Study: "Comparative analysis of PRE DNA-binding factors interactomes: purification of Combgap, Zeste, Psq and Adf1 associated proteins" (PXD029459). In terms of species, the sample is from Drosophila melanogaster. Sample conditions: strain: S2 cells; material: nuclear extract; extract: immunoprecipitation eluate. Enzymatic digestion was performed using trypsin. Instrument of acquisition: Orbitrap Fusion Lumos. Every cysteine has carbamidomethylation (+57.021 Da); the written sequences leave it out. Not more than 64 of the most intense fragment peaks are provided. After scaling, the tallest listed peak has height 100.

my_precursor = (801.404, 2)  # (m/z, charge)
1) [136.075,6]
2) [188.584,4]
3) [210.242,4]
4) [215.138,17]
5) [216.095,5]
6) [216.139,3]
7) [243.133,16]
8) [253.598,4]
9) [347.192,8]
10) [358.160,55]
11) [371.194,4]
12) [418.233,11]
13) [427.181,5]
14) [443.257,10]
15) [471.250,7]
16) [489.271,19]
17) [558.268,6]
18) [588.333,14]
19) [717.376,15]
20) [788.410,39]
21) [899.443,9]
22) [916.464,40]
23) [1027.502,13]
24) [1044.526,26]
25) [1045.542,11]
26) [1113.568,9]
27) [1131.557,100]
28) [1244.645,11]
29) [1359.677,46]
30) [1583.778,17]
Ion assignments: 347.192 is y_3, 418.233 is y_4, 489.271 is y_5, 588.333 is y_6, 717.376 is y_7, 788.410 is y_8, 916.464 is y_9, 1044.526 is y_10, 1131.557 is y_11, 1244.645 is y_12, 1359.677 is y_13, 243.133 is b_2, 358.160 is b_3, 471.250 is b_4, 558.268 is b_5, 899.443 is y_9-17, 1027.502 is y_10-17, 1113.568 is y_11-18, 215.138 is a_2, 371.194 is internal-AQ[Deamidated]VA
Match: IEDLSQQAQ[Deamidated]VAAAEK, probability 99%
Chemical formula: C67H112N18O27; Monoisotopic mass: 1600.7944 Da; Matched intensity: 88%; Bonds covered: 11 of 14; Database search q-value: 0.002; Source protein: Nascent polypeptide-associated complex subunit alpha (Nacalpha, Q94518); Residues: 128-142; Neutral mass: 1600.793 Da